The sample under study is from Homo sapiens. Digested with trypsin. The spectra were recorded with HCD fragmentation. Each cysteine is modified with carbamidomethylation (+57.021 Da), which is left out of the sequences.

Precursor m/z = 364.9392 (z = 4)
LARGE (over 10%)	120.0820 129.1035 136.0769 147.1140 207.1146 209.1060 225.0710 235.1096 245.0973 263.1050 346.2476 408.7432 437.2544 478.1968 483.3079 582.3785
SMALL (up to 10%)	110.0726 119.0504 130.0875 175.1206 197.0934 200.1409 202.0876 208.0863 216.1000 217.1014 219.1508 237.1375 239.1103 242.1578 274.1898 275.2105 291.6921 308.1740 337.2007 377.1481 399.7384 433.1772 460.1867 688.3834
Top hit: FDNTYSFVHAKK
ID confidence: 0.99
Formula: C68H97N17O19
Organism: Homo sapiens
Fragment ions: imm. H = 110.0726, imm. F = 120.0820, y1-H2O+ = 129.1035, y1-NH3+ = 130.0875, imm. Y = 136.0769, y1+ = 147.1140, int(AK) = 200.1409, int(HA) = 209.1060, int(NT) = 216.1000, a2+ = 235.1096, int(VH) = 237.1375, y4++ = 242.1578, b2-H2O+ = 245.0973, b2+ = 263.1050, y2+ = 275.2105, y5++ = 291.6921, int(VHA) = 308.1740, int(HAK) = 337.2007, y3+ = 346.2476, b3+ = 377.1481, y7-H2O++ = 399.7384, y7++ = 408.7432, b4-H2O+ = 460.1867, b4+ = 478.1968, y4+ = 483.3079, y5+ = 582.3785